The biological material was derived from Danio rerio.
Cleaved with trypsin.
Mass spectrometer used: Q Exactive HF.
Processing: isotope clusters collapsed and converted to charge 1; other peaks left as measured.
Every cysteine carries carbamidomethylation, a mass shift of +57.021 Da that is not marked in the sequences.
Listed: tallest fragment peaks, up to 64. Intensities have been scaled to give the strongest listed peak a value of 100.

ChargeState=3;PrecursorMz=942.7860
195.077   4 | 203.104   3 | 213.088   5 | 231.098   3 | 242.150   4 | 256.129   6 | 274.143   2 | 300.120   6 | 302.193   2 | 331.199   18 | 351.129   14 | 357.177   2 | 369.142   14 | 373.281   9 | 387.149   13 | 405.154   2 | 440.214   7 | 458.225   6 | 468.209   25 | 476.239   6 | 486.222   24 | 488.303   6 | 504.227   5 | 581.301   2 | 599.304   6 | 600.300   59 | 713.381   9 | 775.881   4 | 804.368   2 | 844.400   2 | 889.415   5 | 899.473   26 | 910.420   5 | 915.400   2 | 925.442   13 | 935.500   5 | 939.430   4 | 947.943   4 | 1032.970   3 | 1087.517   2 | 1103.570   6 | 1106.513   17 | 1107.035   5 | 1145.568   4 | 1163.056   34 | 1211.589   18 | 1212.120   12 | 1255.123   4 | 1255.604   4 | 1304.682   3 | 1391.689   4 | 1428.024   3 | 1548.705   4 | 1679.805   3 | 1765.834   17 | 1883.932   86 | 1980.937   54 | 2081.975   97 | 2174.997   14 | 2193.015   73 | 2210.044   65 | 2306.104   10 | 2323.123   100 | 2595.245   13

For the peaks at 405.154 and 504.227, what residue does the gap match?
The gap equals 99.073 and corresponds to valine (V), which has a residue mass of 99.068.

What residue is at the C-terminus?
It is lysine (K).

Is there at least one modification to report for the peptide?
No, none.

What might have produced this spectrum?
ETSSVIQTSQSQCSSLSQERDDLLK [almost certain]

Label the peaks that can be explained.
203.104	a2
213.088	b2-H2O
231.098	b2
242.150	int IQ
300.120	b3-H2O
373.281	y3
387.149	b4-H2O
405.154	b4
458.225	int LSQE
476.239	a5
486.222	b5-H2O
488.303	y4
504.227	b5
599.304	b6-H2O
775.881	y13 2+
1032.970	y18-NH3 2+
1103.570	y9
1211.589	y21 2+
1255.123	y22 2+
1765.834	y15
1980.937	y17
2081.975	y18
2193.015	y19-NH3
2210.044	y19
2306.104	y20-NH3
2323.123	y20

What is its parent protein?
Desmoplakin-B (dspb, A0A8M9PQ61), residues 1119 to 1143.

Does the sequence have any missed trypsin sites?
The enzyme failed to cut after R20, giving a count of 1.

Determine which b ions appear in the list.
b2, b4 and b5.